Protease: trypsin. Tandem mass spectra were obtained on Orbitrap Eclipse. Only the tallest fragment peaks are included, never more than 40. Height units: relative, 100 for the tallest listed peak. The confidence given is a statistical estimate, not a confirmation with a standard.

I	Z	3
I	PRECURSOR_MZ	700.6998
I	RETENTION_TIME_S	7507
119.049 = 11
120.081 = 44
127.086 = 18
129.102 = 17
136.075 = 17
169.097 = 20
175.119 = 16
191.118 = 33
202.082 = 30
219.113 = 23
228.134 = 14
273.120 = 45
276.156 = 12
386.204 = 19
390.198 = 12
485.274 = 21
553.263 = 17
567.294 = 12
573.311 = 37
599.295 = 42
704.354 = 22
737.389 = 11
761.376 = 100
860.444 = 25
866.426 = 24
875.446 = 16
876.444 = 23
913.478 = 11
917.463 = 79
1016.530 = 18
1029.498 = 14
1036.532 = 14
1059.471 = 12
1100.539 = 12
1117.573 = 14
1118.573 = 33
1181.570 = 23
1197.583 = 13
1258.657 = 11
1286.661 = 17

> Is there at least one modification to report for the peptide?
None.

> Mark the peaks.
175.12,y1
202.08,b2
228.13,internal QV
273.12,b3
386.20,b4
485.27,b5
573.31,y5
704.35,y6
761.38,y7
860.44,y8
917.46,y9
1016.53,y10
1100.54,y11-NH3
1117.57,y11

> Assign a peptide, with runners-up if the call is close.
SNAIVIAADGATVGVGMGQVNR 99%
Probable second peptide in the scan: FASDIEAIYNKE, 2+, precursor 700.34. Ions: b2 219.11, y2 276.16, y3 390.20, y4 553.26, y7 866.43, y10 1181.57